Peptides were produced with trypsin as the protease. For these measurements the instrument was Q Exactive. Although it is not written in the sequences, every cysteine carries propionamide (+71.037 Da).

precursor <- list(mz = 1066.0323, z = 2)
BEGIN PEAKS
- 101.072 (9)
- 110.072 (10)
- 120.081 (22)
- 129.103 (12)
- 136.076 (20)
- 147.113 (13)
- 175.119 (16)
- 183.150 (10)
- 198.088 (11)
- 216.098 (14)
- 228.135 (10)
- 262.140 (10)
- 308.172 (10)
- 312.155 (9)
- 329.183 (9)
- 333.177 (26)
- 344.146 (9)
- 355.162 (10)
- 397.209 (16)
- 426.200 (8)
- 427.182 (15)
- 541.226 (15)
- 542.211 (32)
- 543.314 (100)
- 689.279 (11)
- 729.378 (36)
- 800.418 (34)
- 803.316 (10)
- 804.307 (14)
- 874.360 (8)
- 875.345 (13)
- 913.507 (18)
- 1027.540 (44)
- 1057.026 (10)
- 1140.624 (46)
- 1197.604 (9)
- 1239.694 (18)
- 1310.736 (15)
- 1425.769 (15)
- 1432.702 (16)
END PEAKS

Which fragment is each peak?
y(5): 543.314
y(11): 1140.624
y(10): 1027.540
y(7): 729.378
y(8): 800.418
b(5)-17: 542.211
y(3): 333.177
imm(F): 120.081
y(12): 1239.694
y(9): 913.507
int. GEPI: 397.209
y(14): 1425.769
b(5)-18: 541.226
y(13): 1310.736
b(4)-17: 427.182
b(7)-17: 804.307
b(2): 216.098
b(8)-17: 875.345
y(1): 147.113
y(1)-18: 129.103
b(2)-18: 198.088
b(6)-17: 689.279
int. AGEP: 355.162
b(7)-18: 803.316
parent-18^2+: 1057.026
int. IN: 228.135
y(2): 262.140
a(1): 101.072
int. LDD: 344.146
b(3)-17: 312.155
b(3): 329.183
b(8)-18: 874.360
b(4)-18: 426.200

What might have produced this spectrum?
QSLDDFDAVINLAGEPIADK
Est. probability: 99%

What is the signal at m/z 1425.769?
The peak at m/z 1425.769 belongs to y(14), i.e. the last 14 residues (DAVINLAGEPIADK), charge 1+.

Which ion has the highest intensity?
m/z 543.314: y(5), the last 5 residues (PIADK), charge 1+.

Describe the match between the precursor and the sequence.
The calculated m/z comes out at 1066.0313, for an error of +0.9 ppm.

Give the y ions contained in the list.
y1, y2, y3, y5, y7, y8, y9, y10, y11, y12, y13 and y14.